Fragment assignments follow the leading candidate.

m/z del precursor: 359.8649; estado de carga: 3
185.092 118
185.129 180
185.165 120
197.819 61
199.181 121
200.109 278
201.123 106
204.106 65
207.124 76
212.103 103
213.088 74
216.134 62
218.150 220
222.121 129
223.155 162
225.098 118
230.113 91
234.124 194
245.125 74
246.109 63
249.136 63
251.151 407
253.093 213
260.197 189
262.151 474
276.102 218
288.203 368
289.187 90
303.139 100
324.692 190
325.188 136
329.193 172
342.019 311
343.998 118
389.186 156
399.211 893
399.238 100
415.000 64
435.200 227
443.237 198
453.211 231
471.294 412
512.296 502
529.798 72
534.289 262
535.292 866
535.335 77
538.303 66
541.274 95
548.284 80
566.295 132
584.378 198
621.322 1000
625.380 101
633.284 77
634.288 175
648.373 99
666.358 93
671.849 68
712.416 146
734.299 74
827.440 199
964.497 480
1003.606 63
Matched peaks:
262.151,y2
399.211,y3
200.109,y3 2+
512.296,y4
625.380,y5
712.416,y6
827.440,y7
964.497,y8
251.151,b2
453.211,b4
566.295,b5
245.125,y2-NH3
435.200,b4-H2O
548.284,b5-H2O
443.237,b8-H2O 2+
223.155,a2
538.303,a5
Leading candidate: LHDSILHSR (firm, 99%)
Share of listed intensity explained: 37% | Species: Saccharomyces cerevisiae | Precursor neutral mass: 1076.573 Da | Order not fixed by the main ion series: S8-R9

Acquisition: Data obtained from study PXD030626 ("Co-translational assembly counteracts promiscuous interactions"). Taxonomy: Saccharomyces cerevisiae. Sample conditions: material: affinity pull-down eluate. Proteins were cut into peptides with trypsin. Acquisition was done on Orbitrap Fusion Lumos. Charge deconvolution was applied to those fragments whose charge was readable.